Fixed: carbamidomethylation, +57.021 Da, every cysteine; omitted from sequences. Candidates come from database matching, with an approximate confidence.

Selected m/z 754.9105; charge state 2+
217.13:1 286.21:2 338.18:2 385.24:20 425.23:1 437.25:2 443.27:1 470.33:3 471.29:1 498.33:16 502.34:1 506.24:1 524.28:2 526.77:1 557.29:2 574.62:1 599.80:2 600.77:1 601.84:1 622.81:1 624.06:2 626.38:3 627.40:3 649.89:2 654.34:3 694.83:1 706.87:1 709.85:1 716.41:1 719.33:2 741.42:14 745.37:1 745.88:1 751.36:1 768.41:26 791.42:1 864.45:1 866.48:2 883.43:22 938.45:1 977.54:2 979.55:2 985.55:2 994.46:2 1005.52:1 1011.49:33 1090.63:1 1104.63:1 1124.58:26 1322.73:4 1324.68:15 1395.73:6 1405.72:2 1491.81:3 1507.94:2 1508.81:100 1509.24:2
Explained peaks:
1508.81  prec
1011.49  y8
1124.58  y9
768.41  y6
883.43  y7
385.24  b3
498.33  b4
1324.68  y10
741.42  b6
1395.73  y11
470.33  a4
626.38  b5
654.34  y5-NH3
338.18  y2
994.46  y8-NH3
437.25  y3
524.28  y4
985.55  b8
506.24  y8(2+)
Match: LAK(+72.02)LQDPFSVYR - likely, 75%
Precursor neutral mass: 1507.806 Da

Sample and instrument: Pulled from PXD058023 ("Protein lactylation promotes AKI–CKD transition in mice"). The biological source of the sample is Mus musculus. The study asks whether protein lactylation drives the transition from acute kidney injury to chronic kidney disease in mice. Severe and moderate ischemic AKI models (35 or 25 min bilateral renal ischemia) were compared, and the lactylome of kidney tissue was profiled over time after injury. Protease: trypsin. For these measurements the instrument was timsTOF Pro. Fragment peaks have been charge-reduced to 1+ wherever their charge could be determined.